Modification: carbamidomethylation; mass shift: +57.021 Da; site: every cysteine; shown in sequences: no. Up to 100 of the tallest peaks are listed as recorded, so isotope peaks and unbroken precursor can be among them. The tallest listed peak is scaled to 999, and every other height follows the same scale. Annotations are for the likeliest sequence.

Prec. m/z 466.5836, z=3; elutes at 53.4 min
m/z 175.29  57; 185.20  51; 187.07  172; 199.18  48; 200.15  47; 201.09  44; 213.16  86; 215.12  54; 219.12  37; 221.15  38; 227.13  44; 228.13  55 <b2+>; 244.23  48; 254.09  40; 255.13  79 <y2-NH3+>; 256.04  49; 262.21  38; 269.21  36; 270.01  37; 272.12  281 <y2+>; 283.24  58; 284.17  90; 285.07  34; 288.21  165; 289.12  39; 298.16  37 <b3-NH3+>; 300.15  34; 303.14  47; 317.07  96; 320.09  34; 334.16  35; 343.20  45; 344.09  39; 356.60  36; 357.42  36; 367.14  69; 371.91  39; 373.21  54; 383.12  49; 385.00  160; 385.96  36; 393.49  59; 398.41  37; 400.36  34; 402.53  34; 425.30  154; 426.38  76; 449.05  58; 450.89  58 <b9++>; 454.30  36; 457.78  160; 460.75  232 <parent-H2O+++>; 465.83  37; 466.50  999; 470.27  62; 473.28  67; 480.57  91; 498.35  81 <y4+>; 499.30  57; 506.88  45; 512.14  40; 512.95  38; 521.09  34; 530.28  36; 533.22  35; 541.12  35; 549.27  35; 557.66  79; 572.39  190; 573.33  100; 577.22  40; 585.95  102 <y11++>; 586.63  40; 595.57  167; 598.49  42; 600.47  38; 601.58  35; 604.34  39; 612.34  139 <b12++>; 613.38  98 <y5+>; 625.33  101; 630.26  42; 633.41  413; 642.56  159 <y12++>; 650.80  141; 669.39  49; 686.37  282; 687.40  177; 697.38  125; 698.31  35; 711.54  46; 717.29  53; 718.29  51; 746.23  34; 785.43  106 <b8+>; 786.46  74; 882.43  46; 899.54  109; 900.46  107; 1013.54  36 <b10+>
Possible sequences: {"NLSGDNLADILPR": "99%"}
Modifications: none
Molecular formula: C59H100N18O21
Precursor mass error: -1.5 ppm
Matched intensity: 17%
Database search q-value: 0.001
From protein: Nesprin-2 (Syne2, Q6ZWQ0)
Precursor neutral mass: 1396.729 Da
Termini: one end was not made by the enzyme
Residues the ladder does not order: S3-A8

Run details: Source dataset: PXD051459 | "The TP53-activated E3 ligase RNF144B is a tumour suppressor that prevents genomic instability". In terms of species, the sample is from Mus musculus. Sample conditions: material: oncogene-expressing (E1A, HRas G12V) mouse embryonic fibroblasts; genotype: control shRNA (Renilla); medium: DMEM with 10% FBS. Peptides were generated by digestion with trypsin. Which instrument and fragmentation? Orbitrap Eclipse and HCD. Fragment tolerance: 0.5 m/z.